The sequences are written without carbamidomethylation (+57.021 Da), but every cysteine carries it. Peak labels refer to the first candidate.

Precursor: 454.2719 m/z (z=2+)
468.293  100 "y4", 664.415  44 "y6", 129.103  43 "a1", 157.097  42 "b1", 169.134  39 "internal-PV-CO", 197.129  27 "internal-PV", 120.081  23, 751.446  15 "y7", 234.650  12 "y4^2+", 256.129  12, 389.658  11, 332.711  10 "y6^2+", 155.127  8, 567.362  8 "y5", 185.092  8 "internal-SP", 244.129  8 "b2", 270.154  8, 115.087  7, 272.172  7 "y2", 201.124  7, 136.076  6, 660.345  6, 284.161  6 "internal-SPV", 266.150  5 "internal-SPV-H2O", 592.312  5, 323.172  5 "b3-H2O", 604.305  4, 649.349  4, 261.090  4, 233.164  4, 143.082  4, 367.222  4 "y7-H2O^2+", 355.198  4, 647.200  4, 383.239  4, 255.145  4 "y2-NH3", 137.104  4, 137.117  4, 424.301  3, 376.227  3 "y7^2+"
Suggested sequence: [+43.0058]-LSPVPVPR
Confidence: firm
Modifications: carbamylation on the N-terminus
Calculated mass: 906.5287 Da
Matched intensity: 74%
Bonds covered: 5 of 7
Species: Homo sapiens
Observed mass: 906.529 Da
Residues whose order the peaks leave open: P5-V6, P7-R8

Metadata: The sample was prepared from Homo sapiens. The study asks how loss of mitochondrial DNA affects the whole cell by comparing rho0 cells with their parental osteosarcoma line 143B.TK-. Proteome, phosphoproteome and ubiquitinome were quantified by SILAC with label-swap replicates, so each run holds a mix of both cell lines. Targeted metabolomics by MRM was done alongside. The sample: material: cells; strain: 143B.TK- and its rho0 derivative (mixed); method: SILAC labelling, Q Exactive; silac mix: rho0 cells versus parental 143B.TK- cells. Enzyme used for proteolysis: trypsin. The fragmentation method was HCD.